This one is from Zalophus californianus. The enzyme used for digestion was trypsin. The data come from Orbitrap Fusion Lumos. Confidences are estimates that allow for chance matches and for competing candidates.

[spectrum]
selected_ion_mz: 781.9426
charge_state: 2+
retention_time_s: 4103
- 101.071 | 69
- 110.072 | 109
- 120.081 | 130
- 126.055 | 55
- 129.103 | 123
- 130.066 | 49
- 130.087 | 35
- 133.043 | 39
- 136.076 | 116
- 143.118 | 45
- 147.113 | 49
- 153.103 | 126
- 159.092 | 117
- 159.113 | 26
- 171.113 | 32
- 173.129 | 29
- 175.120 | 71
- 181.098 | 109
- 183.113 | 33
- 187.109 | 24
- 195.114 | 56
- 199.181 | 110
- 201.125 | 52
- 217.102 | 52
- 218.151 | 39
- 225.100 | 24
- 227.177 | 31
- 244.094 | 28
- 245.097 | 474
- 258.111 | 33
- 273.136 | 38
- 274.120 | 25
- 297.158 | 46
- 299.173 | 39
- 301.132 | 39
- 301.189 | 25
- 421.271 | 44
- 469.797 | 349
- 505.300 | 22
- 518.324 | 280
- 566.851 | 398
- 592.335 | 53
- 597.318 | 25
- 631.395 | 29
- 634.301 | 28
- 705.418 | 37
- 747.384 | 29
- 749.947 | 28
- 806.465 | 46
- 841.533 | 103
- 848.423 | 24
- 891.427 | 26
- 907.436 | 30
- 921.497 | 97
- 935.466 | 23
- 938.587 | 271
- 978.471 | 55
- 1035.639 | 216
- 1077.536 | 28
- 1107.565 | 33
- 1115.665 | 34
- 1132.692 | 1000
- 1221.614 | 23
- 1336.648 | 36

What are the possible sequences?
SVPM(ox)PPPPLFVLPR
Confidence: 0.98

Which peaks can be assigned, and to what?
175.120	y1+
631.395	y5+
841.533	y7+
421.271	y7++
938.587	y8+
469.797	y8++
1035.639	y9+
518.324	y9++
1132.692	y10+
566.851	y10++
187.109	b2+
1115.665	y10-NH3+
159.113	a2+
749.947	precursor-CH4SO++
195.114	PP internal
217.102	PM(ox)-CO internal
245.097	PM(ox) internal
120.081	Imm-F
Likely interfering peptide: LLDNWDTLSSTVAK [z=2] - y1+ 147.113, y2+ 218.151, b2+ 227.177, y5+ 505.300, y6+ 592.335, y7+ 705.418, y8+ 806.465, y9+ 921.497, y11+ 1221.614, y12+ 1336.648